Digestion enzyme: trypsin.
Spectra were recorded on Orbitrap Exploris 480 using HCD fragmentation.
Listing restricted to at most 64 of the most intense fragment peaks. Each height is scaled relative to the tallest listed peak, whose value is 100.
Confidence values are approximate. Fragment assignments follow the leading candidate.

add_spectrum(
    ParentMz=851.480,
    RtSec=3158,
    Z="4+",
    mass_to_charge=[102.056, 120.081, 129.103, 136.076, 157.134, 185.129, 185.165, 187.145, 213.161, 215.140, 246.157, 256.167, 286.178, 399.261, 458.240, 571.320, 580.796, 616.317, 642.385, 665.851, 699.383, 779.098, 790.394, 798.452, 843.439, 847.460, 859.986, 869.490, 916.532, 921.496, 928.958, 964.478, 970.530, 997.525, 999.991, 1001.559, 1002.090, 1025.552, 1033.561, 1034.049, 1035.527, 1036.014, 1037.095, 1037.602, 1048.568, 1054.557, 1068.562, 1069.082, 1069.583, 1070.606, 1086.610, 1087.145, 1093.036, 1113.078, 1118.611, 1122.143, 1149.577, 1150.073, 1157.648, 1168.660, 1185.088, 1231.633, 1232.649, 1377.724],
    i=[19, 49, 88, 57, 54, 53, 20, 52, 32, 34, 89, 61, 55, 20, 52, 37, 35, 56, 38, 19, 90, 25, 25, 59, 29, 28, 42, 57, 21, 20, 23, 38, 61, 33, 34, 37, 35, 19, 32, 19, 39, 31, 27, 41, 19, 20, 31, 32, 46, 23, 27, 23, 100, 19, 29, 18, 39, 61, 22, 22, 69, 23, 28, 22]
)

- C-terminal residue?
  Arginine [R].

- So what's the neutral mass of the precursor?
  (m/z − 1.00728) × 4 = 3401.891 Da.

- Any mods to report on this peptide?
  No modification to report.

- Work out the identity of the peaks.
  246.16  y2
458.24  y4
571.32  y5
699.38  y6
798.45  y7
869.49  y8
970.53  y9
1168.66  y11
859.99  y16++
916.53  y17++
1037.10  y20++
1122.14  y22++
215.14  b2
286.18  b3
399.26  b4
642.39  b6
997.53  b9
580.80  b10++
1231.63  b11
616.32  b11++
665.85  b12++
1025.55  b19++
187.15  a2
157.13  internal LA-CO
185.13  internal LA
102.06  imm. E
136.08  imm. Y
1037.60  y20++ isotope

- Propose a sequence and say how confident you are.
  TLALKDPEEYAVAGLLHDLGKVVTAVQLPDAR
Certainty: 0.99

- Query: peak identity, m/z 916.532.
  The ion observed at m/z 916.532 is y17++. It represents the last 17 residues (LHDLGKVVTAVQLPDAR), charge 2+.

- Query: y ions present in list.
  y2, y4, y5, y6, y7, y8, y9, y11, y16, y17, y20 and y22.

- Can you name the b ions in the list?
  b2, b3, b4, b6, b9, b10, b11, b12 and b19.